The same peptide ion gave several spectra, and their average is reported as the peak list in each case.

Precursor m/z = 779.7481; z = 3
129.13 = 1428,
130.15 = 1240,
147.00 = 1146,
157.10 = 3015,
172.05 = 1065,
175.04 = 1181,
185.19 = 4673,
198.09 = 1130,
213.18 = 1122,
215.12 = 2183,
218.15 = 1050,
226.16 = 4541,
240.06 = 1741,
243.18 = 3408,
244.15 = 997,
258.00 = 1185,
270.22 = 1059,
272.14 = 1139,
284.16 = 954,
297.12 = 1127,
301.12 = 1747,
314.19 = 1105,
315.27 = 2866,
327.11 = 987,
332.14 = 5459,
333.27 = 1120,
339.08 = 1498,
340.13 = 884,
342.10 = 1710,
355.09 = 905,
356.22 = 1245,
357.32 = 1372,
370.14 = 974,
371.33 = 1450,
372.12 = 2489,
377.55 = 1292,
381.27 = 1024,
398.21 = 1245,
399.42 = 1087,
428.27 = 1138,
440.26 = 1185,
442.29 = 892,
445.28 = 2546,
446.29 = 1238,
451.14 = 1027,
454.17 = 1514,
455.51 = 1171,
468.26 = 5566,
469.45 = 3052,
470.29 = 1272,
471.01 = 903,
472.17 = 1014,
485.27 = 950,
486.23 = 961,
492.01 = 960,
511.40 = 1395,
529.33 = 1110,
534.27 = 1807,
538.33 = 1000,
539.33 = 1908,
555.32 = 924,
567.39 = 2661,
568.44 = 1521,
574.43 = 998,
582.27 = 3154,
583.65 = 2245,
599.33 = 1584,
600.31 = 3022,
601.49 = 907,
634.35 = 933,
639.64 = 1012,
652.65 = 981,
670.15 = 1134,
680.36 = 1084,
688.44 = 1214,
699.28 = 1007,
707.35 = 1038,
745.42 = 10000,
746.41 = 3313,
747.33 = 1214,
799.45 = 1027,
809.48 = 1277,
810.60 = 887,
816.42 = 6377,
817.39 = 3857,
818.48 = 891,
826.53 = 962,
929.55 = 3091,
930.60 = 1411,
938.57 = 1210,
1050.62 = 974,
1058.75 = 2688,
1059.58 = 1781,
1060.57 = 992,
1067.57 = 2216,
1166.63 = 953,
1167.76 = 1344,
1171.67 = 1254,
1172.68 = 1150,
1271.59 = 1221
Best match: ALEQSAPQLEVLEIAGNEINAK
Confidence in the match: 99%
Elemental formula: C101H169N27O36
Bonds covered: 17 of 21
Marked peaks:
y1-H2O	129.13
y1	147.00
a2	157.10
b2	185.19
y2	218.15
b3	314.19
y3	332.14
y4-NH3	428.27
b4	442.29
y4	445.28
b5	529.33
y5	574.43
b6-H2O	582.27
b6	600.31
b6 isotope	601.49
b7-NH3	680.36
y6	688.44
y7	745.42
y7 isotope	746.41
y8-NH3	799.45
y8	816.42
y8 isotope	817.39
y9	929.55
y9 isotope	930.60
b9	938.57
b10	1067.57
b11	1166.63
y11	1171.67
y11 isotope	1172.68

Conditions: This sample is of Zea mays origin. Fragmentation used: HCD. Low-resolution MS/MS; allow 0.5 m/z on fragment masses.